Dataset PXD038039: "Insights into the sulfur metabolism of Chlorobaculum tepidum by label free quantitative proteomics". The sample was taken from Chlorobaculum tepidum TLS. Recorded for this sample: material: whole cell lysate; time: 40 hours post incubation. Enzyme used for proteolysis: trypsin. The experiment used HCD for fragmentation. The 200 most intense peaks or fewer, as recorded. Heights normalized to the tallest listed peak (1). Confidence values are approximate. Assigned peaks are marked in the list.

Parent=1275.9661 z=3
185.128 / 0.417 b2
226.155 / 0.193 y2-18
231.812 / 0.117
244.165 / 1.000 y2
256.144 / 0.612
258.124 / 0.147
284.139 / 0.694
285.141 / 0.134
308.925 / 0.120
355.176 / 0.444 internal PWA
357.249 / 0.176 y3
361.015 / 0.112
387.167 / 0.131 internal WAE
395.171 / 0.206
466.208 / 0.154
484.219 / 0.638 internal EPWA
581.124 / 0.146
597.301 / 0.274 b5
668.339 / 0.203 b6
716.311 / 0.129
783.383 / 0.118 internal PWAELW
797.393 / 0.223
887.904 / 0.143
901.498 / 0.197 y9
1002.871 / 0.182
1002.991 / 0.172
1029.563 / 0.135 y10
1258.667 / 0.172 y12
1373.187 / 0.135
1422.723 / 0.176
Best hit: ALEPWAELWSYYVGQHFIDVYTQQTEGSGLIPK (90%)
Elemental formula: C180H257N41O52
Calculated monoisotopic mass: 3824.8726 Da
Precursor mass error: +1.0 ppm
Share of listed intensity explained: 53%
Cleavages seen: 8 of 32
Species: Chlorobaculum tepidum